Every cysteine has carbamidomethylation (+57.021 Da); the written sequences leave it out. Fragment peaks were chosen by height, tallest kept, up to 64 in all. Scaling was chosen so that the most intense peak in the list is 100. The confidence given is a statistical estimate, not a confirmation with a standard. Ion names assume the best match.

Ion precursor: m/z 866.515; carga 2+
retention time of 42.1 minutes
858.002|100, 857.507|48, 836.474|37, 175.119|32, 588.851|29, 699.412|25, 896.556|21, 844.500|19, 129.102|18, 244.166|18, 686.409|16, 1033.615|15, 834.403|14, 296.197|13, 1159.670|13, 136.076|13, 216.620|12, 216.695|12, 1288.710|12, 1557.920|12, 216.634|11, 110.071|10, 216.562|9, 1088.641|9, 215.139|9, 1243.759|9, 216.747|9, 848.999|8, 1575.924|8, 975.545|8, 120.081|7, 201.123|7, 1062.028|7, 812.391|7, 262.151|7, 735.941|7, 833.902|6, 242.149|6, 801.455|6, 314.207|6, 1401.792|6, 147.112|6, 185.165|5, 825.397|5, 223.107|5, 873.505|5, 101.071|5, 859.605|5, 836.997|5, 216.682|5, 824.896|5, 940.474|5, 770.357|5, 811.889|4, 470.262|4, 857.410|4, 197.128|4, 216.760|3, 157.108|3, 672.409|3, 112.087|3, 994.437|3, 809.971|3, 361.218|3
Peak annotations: 175.12 -> y1 +R, 262.15 -> y2 +S, 361.22 -> y3 +V, 699.41 -> y6 +PIQ, 836.47 -> y7 +H, 588.85 -> y10++ +ALR, 809.97 -> y14++, 215.14 -> b2 +IT, 314.21 -> b3 +V, 896.56 -> b8, 1033.62 -> b9 +H, 1243.76 -> b11 +PI, 686.41 -> b12++ +Q, 735.94 -> b13++ +V, 1557.92 -> b14 +S, 157.11 -> y1-H2O, 975.55 -> y8-NH3, 1088.64 -> y9-NH3, 1159.67 -> y10-NH3, 1288.71 -> y11-NH3, 1401.79 -> y12-NH3, 801.46 -> y14-NH3++, 197.13 -> b2-H2O, 296.20 -> b3-H2O, 857.51 -> p-H2O++, 858.00 -> p-NH3++, 201.12 -> int TV, 242.15 -> int IQ, 101.07 -> imm Q, 110.07 -> imm H, 112.09 -> imm R-NH3
Likeliest peptide: ITVLEALRHPIQVSR
Confidence: very strong, 99%
Mods: none | Share of listed intensity explained: 65% | Cleavages seen: 10 of 14 | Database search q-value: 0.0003 | Precursor neutral mass: 1731.015 Da | Order not fixed by the main ion series: L4-E5, A6-R8, P10-I11

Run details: The material is from Homo sapiens. Tissue homogenized, TCA precipitated, reduced/alkylated, Lys-C/trypsin in-solution digest, C18 SepPak desalting, high-pH reversed-phase prefractionation into 12 fractions; nano-LC C18 1 h gradient, Q Exactive HF, positive ESI, data-dependent Top12 HCD. Proteolytic enzyme: trypsin. Fragment ions were generated by HCD.